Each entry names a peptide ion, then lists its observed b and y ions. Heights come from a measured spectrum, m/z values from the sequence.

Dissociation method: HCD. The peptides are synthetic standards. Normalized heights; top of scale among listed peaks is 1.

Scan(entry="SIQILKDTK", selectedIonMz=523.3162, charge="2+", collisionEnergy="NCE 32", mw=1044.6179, mz=[147.113,201.123,248.160,329.182,363.187,423.258,442.266,479.800,491.282,555.350,604.366,717.451,798.472,845.509,899.520], h=[0.14,0.39,1.00,0.51,0.16,0.26,0.21,0.08,0.21,0.05,0.43,0.51,0.45,0.56,0.02], annotation=["y1","b2","y2","b3","y3","y7^2+","b4","y8^2+","y4","b5","y5","y6","b7","y7","b8"])

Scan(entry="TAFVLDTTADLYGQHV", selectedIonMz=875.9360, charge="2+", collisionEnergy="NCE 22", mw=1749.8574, mz=[173.092,255.145,320.160,383.204,419.229,440.225,532.313,603.289,647.340,666.825,716.373,748.388,789.894,817.396,825.412,831.400,849.435,902.437,920.472,1003.484,1035.499,1104.532,1148.583,1219.559,1311.647,1332.643,1431.711,1578.780], h=[0.12,0.12,1.00,0.04,0.86,0.61,0.43,0.40,0.24,0.07,0.27,0.20,0.32,0.06,0.01,0.49,0.10,0.61,0.07,0.41,0.11,0.40,0.11,0.88,0.08,0.74,0.17,0.02], annotation=["b2","y2","b3","y3","b4","y4","b5","y5","b6","y12^2+","y6","b7","y14^2+","b15^2+","y15^2+","y7","b8","y8","b9","y9","b10","y10","b11","y11","b12","y12","y13","y14"])

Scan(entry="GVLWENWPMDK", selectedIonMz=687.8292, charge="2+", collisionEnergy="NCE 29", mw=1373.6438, mz=[147.113,157.097,262.140,270.181,393.180,456.261,490.233,553.242,585.303,609.784,676.312,699.346,790.355,885.425,919.398,1105.477,1218.561], h=[0.06,0.22,0.15,0.23,0.07,0.08,1.00,0.12,0.03,0.06,0.21,0.02,0.33,0.03,0.71,0.65,0.15], annotation=["y1","b2","y2","b3","y3","b4","y4","y8^2+","b5","y9^2+","y5","b6","y6","b7","y7","y8","y9"])

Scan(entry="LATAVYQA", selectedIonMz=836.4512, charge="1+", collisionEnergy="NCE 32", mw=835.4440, mz=[185.128,218.114,286.176,357.213,381.177,456.282,480.245,619.345], h=[0.31,0.39,0.69,1.00,0.47,0.58,0.06,0.13], annotation=["b2","y2","b3","b4","y3","b5","y4","b6"])

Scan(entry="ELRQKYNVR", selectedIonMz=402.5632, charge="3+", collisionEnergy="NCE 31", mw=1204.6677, mz=[175.119,274.187,276.150,340.198,388.230,409.730,466.751,482.278,516.285,527.294,538.820,551.294,655.389,679.389], h=[0.30,0.22,0.07,0.04,1.00,0.09,0.01,0.32,0.02,0.09,0.22,0.78,0.14,0.04], annotation=["y1","y2","y4^2+","y5^2+","y3","b6^2+","b7^2+","y7^2+","b8^2+","b4","y8^2+","y4","b5","y5"])

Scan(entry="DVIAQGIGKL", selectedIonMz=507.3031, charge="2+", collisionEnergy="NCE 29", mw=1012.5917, mz=[132.102,215.103,260.197,308.195,317.218,328.187,343.713,399.224,400.255,430.302,487.324,584.304,615.382,686.420,697.388,799.504], h=[0.08,1.00,0.09,0.06,0.31,0.35,0.02,0.11,0.17,0.06,0.37,0.06,0.22,0.92,0.02,0.72], annotation=["y1","b2","y2","y6^2+","y3","b3","y7^2+","b4","y8^2+","y4","y5","b6","y6","y7","b7","y8"])

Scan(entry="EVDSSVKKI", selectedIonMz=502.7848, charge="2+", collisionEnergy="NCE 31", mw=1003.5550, mz=[132.102,229.118,260.197,331.216,344.145,388.292,388.729,437.237,438.263,487.360,574.392,661.424,776.451,873.468], h=[0.43,0.22,0.48,0.40,0.13,0.32,0.27,0.25,0.17,0.23,0.27,0.43,1.00,0.18], annotation=["y1","b2","y2","y6^2+","b3","y3","y7^2+","b8^2+","y8^2+","y4","y5","y6","y7","b8"])

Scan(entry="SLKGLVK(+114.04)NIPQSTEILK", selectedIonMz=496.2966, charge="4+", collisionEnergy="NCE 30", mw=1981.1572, mz=[147.113,201.123,260.197,302.189,318.863,329.218,345.705,373.281,386.240,388.908,420.769,458.261,477.790,499.324,502.324,514.803,534.332,582.859,598.392,603.371,646.888,690.403,692.893,818.462,840.530,915.515,954.573,1067.657], h=[0.25,0.21,0.21,0.05,0.03,0.05,0.03,0.15,0.09,0.03,0.18,0.63,0.25,0.47,0.21,0.03,0.35,0.06,0.42,0.28,0.03,1.00,0.04,0.16,0.11,0.41,0.08,0.08], annotation=["y1","b2","y2","y5^2+","b8^3+","b3","y6^2+","y3","b4","b10^3+","b7^2+","y8^2+","b8^2+","b5","y4","y9^2+","b9^2+","b10^2+","b6","y5","b11^2+","y6","y11^2+","y7","b7","y8","b8","b9"])

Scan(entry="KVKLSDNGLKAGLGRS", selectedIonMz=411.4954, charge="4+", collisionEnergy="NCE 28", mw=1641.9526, mz=[228.171,280.661,319.172,336.208,344.709,385.568,401.251,429.761,432.257,472.604,478.282,486.783,489.278,505.626,544.296,560.315,587.812,644.354,688.410], h=[0.15,0.15,0.54,0.23,0.23,0.08,0.08,0.69,0.23,0.46,0.15,0.85,1.00,0.85,0.31,0.77,0.31,0.69,0.15], annotation=["b2","y6^2+","y3","b6^2+","y7^2+","b11^3+","y8^2+","y9^2+","y4","y14^3+","b9^2+","y10^2+","y5","y15^3+","y11^2+","y6","y12^2+","y13^2+","y7"])

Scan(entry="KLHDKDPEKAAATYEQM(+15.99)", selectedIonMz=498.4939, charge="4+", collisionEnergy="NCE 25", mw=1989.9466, mz=[166.053,242.186,294.112,311.687,369.201,379.245,388.212,411.891,435.570,469.253,482.248,523.607,546.296,566.621,581.814,586.218,609.307,617.333,627.787,652.852,703.375,737.394,784.907,849.428], h=[1.00,0.02,0.11,0.04,0.24,0.02,0.01,0.03,0.08,0.14,0.02,0.23,0.06,0.81,0.03,0.01,0.42,0.03,0.06,0.07,0.27,0.07,0.27,0.32], annotation=["y1","b2","y2","b5^2+","b6^2+","b3","b10^3+","b11^3+","b12^3+","b13^3+","b8^2+","b14^3+","b9^2+","b15^3+","b10^2+","y4","b16^3+","b11^2+","y11^2+","b12^2+","b13^2+","b6","b14^2+","b15^2+"])

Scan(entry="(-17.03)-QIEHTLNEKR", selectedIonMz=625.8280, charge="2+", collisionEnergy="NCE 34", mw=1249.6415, mz=[175.119,225.123,303.214,432.257,449.249,491.225,513.770,546.299,592.273,659.383,705.357,760.431,819.400,897.490,948.442,1026.533,1076.537], h=[0.41,0.05,0.57,0.09,0.51,0.40,0.09,0.33,0.28,0.53,0.08,1.00,0.08,0.18,0.16,0.04,0.05], annotation=["y1","b2","y2","y3","y7^2+","b4","y8^2+","y4","b5","y5","b6","y6","b7","y7","b8","y8","b9"])

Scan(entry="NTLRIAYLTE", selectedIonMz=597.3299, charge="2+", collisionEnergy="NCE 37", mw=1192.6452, mz=[148.060,216.098,249.108,299.687,329.182,335.206,362.192,485.283,523.803,598.367,669.404,832.468,865.478,945.552,978.562,1046.599,1079.609], h=[0.53,0.05,0.69,0.02,0.02,0.02,0.01,0.15,0.01,0.09,0.42,1.00,0.04,0.43,0.07,0.05,0.01], annotation=["y1","b2","y2","b5^2+","b3","b6^2+","y3","b4","b9^2+","b5","b6","b7","y7","b8","y8","b9","y9"])